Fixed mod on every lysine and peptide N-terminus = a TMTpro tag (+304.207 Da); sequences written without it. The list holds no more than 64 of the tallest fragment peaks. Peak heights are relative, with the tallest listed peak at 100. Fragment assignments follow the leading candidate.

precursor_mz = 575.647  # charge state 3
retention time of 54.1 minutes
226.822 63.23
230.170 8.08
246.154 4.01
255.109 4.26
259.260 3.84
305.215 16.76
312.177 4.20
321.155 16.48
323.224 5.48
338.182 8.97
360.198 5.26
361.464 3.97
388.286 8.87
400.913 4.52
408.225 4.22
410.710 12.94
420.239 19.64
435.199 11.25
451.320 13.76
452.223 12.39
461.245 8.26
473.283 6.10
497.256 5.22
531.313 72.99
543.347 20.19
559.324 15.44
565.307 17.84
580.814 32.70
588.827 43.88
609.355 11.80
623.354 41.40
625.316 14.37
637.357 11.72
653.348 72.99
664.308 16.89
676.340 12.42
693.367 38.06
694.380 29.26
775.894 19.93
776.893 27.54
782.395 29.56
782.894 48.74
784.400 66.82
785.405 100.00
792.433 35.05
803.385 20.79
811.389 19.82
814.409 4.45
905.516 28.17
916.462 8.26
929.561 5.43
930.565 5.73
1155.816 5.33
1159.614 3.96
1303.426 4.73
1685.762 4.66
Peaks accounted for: y2 (338.18), y3 (452.22), y4 (565.31), y5 (693.37), y6 (792.43), y7 (905.52), y8^2 (531.31), y9^2 (588.83), y10^2 (653.35), b1 (420.24), b3 (664.31), b4^2 (410.71), b7^2 (580.81), b8^2 (637.36), b9^2 (694.38), y2-17 (321.16), y3-17 (435.20), y5-17 (676.34), y9-17 (1159.61), b4-17 (803.39), b5-17 (916.46), cleaved tag (305.22)
Sequence: DEDRLVQLNYR
Reliability: 99%
Other candidates: n/a
Mods: only the fixed ones; Chemical formula: C68[13C]7H122N20[15N]2O24; Calculated monoisotopic mass: 1723.9178 Da; Share of listed intensity explained: 48%; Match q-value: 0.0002; Residues whose order the peaks leave open: Y10-R11

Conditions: The sample was digested using trypsin. Acquisition was done on Orbitrap Fusion Lumos.